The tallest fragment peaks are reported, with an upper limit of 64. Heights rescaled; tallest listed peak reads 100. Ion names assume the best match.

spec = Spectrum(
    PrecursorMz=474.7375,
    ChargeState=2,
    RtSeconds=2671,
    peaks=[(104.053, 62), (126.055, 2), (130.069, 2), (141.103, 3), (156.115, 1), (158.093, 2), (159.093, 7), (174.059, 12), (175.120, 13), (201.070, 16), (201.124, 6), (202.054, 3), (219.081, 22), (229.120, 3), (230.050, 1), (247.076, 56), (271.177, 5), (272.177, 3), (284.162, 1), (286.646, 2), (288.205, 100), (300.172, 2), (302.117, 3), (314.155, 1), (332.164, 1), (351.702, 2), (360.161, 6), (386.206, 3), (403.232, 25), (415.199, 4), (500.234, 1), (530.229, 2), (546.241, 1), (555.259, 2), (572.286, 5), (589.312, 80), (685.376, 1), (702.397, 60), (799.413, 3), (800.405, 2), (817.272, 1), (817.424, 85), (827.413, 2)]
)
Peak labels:
- 175.120: y1 +R
- 288.205: y2 +L
- 403.232: y3 +D
- 589.312: y4 +W
- 702.397: y5 +I
- 351.702: y5²⁺
- 817.424: y6 +D
- 247.076: b2 +MD
- 360.161: b3 +I
- 546.241: b4 +W
- 158.093: y1-NH3
- 271.177: y2-NH3
- 386.206: y3-NH3
- 572.286: y4-NH3
- 286.646: y4-NH3²⁺
- 685.376: y5-NH3
- 799.413: y6-H2O
- 800.405: y6-NH3
- 219.081: a2
- 332.164: a3
- 201.124: internal DI-CO
- 229.120: internal DI
- 272.177: internal IW-CO
- 300.172: internal IW
- 302.117: internal WD
- 415.199: internal DIW
- 530.229: internal DIWD
- 104.053: Imm-M
- 159.093: Imm-W
Candidate: MDIWDLR (confidence 99%)
PTMs: none | Formula: C42H65N11O12S | Mass error: +7.3 ppm | Intensity explained: 92% | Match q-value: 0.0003 | Measured neutral mass: 947.460 Da | Residues whose order the peaks leave open: none

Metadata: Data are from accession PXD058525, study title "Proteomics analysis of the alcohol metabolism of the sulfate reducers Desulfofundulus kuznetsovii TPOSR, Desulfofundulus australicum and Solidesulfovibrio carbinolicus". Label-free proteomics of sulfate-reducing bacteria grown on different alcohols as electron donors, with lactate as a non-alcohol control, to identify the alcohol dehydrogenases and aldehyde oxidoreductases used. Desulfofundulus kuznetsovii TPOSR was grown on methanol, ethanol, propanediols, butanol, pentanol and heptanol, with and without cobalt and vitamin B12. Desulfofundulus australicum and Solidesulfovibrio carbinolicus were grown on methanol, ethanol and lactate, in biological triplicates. Experimental condition: material: cells; genotype: wild type; treatment: electron donor: methanol; dose: 20 mM; medium: sulfate basal medium with cobalt and vitamin B12; time: mid-exponential phase. The peptides come from proteins digested with trypsin. For these measurements the instrument was Orbitrap Exploris 480 and fragmentation was done by HCD.